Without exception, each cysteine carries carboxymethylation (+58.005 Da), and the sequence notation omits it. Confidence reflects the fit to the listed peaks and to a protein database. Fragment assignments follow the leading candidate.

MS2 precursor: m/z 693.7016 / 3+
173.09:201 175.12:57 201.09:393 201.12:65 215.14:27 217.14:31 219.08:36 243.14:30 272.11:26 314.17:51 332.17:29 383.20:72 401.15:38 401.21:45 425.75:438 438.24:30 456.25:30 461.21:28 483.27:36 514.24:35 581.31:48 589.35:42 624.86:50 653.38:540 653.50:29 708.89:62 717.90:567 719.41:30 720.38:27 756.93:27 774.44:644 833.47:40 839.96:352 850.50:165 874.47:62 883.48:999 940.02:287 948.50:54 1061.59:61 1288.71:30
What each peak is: y1+ 175.12, y5+ 581.31, y7+ 850.50, y7++ 425.75, y8++ 483.27, y10++ 589.35, y11++ 624.86, y12++ 653.38, y13++ 717.90, y14++ 774.44, y15++ 839.96, y16++ 883.48, y17++ 940.02, b2+ 201.09, b4+ 401.21, y6-NH3+ 720.38, y7-NH3+ 833.47, y8-NH3+ 948.50, y9-NH3+ 1061.59, y12-NH3+ 1288.71, y13-H2O++ 708.89, y16-H2O++ 874.47, b4-H2O+ 383.20, b5-H2O+ 514.24, a2+ 173.09, internal-IS 201.12, internal-EI-CO 215.14, internal-SM 219.08, internal-EI 243.14, internal-ISM 332.17, internal-EISM 461.21
Top hit: AEISMLEGAVLDIRYGVSR
Match confidence: secure
Modified residues: none | Molecular formula: C90H151N25O29S | Precursor error: -0.0 ppm | Intensity explained: 95% | Bonds covered: 12 of 18 | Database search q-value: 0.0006 | Source protein: Glutathione S-transferase class-mu 26 kDa isozyme (P08515) | Position in protein: 90-108 | Organism: Schistosoma japonicum | Precursor neutral mass: 2078.083 Da | Residues whose order the peaks leave open: A1-E2, V10-L11, I13-R14, Y15-S18

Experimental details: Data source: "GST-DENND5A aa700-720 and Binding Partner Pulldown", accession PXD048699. Material from Rattus norvegicus was analysed. Digestion: trypsin. Spectrometer: Orbitrap Fusion.